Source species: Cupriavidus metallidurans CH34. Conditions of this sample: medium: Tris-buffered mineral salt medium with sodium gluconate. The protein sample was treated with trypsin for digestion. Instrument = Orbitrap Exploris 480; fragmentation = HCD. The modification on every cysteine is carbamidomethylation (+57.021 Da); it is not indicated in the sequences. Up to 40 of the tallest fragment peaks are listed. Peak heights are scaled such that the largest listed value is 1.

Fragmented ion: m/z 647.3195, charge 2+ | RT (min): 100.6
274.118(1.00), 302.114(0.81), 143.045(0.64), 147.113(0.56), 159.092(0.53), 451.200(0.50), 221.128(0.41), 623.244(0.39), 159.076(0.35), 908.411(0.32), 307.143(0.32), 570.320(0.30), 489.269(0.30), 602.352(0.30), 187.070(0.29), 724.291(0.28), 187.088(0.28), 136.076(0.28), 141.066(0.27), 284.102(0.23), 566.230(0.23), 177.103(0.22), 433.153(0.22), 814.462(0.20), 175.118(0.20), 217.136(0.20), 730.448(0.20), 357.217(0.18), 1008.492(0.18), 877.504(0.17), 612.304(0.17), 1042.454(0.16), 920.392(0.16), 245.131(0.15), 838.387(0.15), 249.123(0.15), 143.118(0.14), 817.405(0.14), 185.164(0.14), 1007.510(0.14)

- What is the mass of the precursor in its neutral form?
  1292.624 Da, calculated as (m/z − 1.00728) × 2.

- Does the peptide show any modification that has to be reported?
  Modifications to report: none.

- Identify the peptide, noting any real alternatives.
    ADDDFKLDQVK, confident, 99%

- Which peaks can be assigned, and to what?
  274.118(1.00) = none, 302.114(0.81) = none, 143.045(0.64) = none, 147.113(0.56) = y1, 159.092(0.53) = none, 451.200(0.50) = none, 221.128(0.41) = none, 623.244(0.39) = none, 159.076(0.35) = a2, 908.411(0.32) = none, 307.143(0.32) = none, 570.320(0.30) = none, 489.269(0.30) = y4, 602.352(0.30) = y5, 187.070(0.29) = b2, 724.291(0.28) = none, 187.088(0.28) = none, 136.076(0.28) = none, 141.066(0.27) = none, 284.102(0.23) = none, 566.230(0.23) = none, 177.103(0.22) = none, 433.153(0.22) = none, 814.462(0.20) = none, 175.118(0.20) = none, 217.136(0.20) = none, 730.448(0.20) = y6, 357.217(0.18) = y3-NH3, 1008.492(0.18) = none, 877.504(0.17) = y7, 612.304(0.17) = none, 1042.454(0.16) = none, 920.392(0.16) = b8, 245.131(0.15) = none, 838.387(0.15) = none, 249.123(0.15) = none, 143.118(0.14) = none, 817.405(0.14) = none, 185.164(0.14) = none, 1007.510(0.14) = none

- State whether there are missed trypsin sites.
  1; cleavage was missed after K6.

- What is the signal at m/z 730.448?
  The ion y6 gives the peak at m/z 730.448; it corresponds to the last 6 residues (KLDQVK), charge 1+.